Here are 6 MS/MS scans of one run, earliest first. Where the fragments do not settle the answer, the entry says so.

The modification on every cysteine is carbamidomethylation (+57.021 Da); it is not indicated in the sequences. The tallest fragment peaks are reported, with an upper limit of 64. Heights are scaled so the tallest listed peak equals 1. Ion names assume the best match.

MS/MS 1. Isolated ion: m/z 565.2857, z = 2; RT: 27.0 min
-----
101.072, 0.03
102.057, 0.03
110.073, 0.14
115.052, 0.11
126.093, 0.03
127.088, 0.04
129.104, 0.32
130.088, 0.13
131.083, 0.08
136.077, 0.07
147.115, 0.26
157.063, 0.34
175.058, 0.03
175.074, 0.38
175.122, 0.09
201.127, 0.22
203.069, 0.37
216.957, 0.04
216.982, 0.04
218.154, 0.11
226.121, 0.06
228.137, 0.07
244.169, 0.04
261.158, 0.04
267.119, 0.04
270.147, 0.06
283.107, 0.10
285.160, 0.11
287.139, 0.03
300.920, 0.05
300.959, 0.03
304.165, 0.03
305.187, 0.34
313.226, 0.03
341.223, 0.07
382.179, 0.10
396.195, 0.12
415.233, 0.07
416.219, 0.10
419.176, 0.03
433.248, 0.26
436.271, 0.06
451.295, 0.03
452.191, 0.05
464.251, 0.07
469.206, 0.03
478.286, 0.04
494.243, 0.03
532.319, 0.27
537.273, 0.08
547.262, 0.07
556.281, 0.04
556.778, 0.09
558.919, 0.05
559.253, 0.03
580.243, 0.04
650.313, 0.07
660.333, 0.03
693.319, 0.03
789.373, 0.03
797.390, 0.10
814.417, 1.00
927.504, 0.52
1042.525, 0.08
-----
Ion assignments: {"y1": 147.115, "y2": 218.154, "y3": 305.187, "y4": 433.248, "y5": 532.319, "y8": 814.417, "y9": 927.504, "y9++": 464.251, "y10": 1042.525, "b2": 203.069, "y1-H2O": 129.104, "y1-NH3": 130.088, "y2-NH3": 201.127, "y4-H2O": 415.233, "y4-NH3": 416.219, "y8-NH3": 797.390, "b6-H2O": 580.243, "a2": 175.074, "p-H2O++": 556.281, "p-NH3++": 556.778, "int QV": 228.137, "int N[Ammonia-loss]GQ": 283.107, "int GQV": 285.160, "int QSA": 287.139, "int N[Ammonia-loss]GQV": 382.179, "int IN[Ammonia-loss]GQ": 396.195, "immonium Q": 101.072}
ID: SDIN[Ammonia-loss]GQVQSAK
Confidence in the match: 0.45
Also possible: SDINGQ[Ammonia-loss]VQSAK, 0.30; something else, 0.25
Localization is not certain.

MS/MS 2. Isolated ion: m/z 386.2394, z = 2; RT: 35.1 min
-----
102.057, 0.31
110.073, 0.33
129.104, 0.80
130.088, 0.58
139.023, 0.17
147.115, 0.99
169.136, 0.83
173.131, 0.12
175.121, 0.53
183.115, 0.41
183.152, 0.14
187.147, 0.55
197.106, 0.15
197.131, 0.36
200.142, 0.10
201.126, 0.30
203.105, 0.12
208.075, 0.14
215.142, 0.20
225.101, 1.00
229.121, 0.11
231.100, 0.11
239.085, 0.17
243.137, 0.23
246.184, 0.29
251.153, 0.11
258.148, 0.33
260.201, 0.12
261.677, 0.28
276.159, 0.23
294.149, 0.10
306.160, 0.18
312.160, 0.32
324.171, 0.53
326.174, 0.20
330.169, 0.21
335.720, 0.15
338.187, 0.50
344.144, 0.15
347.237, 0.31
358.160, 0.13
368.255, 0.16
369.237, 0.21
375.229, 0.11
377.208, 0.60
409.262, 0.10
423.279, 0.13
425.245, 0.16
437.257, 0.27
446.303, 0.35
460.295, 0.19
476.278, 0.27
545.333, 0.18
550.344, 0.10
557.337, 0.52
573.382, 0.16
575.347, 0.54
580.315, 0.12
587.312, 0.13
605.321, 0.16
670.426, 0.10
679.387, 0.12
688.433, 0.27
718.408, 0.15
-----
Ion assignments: none
ID: unassigned

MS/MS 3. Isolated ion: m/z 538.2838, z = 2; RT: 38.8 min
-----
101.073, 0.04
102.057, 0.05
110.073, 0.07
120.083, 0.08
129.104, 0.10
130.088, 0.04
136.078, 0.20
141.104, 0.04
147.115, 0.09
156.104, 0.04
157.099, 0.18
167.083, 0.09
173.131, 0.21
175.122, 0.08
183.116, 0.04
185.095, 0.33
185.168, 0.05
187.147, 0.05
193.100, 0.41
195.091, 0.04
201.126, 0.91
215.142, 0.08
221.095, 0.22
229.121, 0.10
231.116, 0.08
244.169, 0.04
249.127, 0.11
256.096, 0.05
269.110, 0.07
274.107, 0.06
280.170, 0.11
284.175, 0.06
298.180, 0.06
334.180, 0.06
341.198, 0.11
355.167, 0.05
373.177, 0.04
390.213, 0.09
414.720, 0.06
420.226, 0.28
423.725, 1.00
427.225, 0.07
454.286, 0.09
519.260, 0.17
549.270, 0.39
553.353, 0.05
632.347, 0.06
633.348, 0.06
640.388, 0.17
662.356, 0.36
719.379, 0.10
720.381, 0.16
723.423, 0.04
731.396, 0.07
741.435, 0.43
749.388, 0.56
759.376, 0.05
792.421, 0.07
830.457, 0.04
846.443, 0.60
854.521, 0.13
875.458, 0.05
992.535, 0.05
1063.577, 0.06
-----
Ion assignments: {"y1": 175.122, "y4": 420.226, "y5": 549.270, "y6": 662.356, "y7": 749.388, "y8": 846.443, "y8++": 423.725, "b2": 229.121, "y8-H2O++": 414.720, "a2": 201.126, "a3": 298.180, "int PS-CO": 157.099, "int PS-H2O": 167.083, "int PS": 185.095, "int PSIE": 427.225, "immonium E": 102.057}
ID: DIPSIEGTSR selected as M+1
Confidence in the match: 0.99

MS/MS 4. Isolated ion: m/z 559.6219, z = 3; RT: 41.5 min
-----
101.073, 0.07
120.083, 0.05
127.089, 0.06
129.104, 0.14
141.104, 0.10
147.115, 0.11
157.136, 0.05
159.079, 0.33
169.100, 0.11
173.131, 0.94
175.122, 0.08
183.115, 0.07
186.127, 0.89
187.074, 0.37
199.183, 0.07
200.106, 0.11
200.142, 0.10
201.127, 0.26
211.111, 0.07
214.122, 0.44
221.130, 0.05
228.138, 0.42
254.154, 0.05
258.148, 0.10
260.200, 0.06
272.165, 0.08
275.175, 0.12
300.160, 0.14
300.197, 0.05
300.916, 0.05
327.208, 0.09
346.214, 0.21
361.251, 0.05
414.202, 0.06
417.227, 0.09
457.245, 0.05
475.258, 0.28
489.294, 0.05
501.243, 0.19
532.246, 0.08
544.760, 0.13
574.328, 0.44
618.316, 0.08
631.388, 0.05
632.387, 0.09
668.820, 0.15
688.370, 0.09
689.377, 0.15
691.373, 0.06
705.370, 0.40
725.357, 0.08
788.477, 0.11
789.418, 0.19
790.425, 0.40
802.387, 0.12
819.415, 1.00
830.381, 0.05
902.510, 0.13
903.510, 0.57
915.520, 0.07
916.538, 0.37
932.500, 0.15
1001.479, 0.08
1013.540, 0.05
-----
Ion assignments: {"y1": 175.122, "y4": 417.227, "y9": 1001.479, "y9++": 501.243, "y10++": 544.760, "y12++": 668.820, "y13++": 725.357, "b2": 228.138, "b2-NH3": 211.111, "a2": 200.142, "immonium Q": 101.073, "immonium F": 120.083}
ID: INITFSPDEKN[Deamidated]GGQR
Confidence in the match: 0.90

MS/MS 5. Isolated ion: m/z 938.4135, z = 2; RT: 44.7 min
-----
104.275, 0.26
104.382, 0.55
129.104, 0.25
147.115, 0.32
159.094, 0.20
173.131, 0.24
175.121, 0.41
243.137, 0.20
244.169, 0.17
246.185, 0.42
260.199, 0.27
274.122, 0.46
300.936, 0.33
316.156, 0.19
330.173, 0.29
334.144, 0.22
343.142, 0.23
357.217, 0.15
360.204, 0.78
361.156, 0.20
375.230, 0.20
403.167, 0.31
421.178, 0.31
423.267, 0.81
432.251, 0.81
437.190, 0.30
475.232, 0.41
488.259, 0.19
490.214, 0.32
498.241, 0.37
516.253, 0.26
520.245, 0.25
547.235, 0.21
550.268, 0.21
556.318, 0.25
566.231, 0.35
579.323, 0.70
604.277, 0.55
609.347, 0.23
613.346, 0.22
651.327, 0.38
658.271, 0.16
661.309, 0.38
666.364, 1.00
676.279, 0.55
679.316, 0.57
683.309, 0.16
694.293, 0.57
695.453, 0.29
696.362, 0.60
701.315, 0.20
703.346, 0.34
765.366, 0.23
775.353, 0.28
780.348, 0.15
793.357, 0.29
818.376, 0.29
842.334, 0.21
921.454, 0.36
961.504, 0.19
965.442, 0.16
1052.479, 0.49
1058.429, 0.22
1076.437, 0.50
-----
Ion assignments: {"y1": 175.121, "y3": 360.204, "y4": 475.232, "y5": 604.277, "y6": 703.346, "y7": 818.376, "y8": 965.442, "y9": 1052.479, "b3": 316.156, "a2": 173.131}
ID: SLDEGQAVSFDVEDGQR with an aluminium ion in place of three protons (+23.958 Da); the site is not settled
Confidence in the match: 0.90

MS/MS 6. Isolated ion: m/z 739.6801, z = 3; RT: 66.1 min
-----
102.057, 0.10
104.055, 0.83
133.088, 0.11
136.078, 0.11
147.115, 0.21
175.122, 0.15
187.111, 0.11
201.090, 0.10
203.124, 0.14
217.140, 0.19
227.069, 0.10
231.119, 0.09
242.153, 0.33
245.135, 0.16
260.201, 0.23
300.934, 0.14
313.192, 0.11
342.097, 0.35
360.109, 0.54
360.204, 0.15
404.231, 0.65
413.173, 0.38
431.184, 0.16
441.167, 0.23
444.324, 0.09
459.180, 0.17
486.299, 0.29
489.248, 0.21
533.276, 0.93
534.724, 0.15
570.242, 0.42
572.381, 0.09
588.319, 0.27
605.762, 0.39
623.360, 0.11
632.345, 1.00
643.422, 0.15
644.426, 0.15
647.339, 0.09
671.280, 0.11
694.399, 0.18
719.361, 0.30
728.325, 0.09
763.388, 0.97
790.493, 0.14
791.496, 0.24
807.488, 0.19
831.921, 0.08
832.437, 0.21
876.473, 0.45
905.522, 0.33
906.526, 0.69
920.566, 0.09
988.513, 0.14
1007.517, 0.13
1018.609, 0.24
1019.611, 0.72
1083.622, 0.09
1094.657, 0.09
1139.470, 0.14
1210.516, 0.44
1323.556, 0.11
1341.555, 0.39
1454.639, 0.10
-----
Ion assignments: {"y1": 175.122, "y4": 404.231, "y5": 533.276, "y6": 632.345, "y7": 763.388, "y8": 876.473, "y9": 1007.517, "b11": 1139.470, "b12": 1210.516, "b13": 1341.555, "b14": 1454.639, "b13-H2O": 1323.556, "immonium E": 102.057, "immonium M": 104.055}
ID: MPDLNASSVEAAMLMVEGTAR with an aluminium ion in place of three protons (+23.958 Da); the site is not settled
Confidence in the match: 0.40
Also possible: something else, 0.60

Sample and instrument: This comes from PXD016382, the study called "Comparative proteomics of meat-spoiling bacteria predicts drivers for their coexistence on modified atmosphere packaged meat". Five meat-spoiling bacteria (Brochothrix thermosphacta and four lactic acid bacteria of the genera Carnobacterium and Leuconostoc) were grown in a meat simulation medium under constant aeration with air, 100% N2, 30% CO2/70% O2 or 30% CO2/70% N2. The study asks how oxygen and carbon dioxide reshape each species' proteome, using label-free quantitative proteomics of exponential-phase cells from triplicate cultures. Experimental condition: material: bacterial cells; medium: meat simulation medium; time: exponential growth phase. The digestion used trypsin. Measured on Q Exactive HF-X (HCD).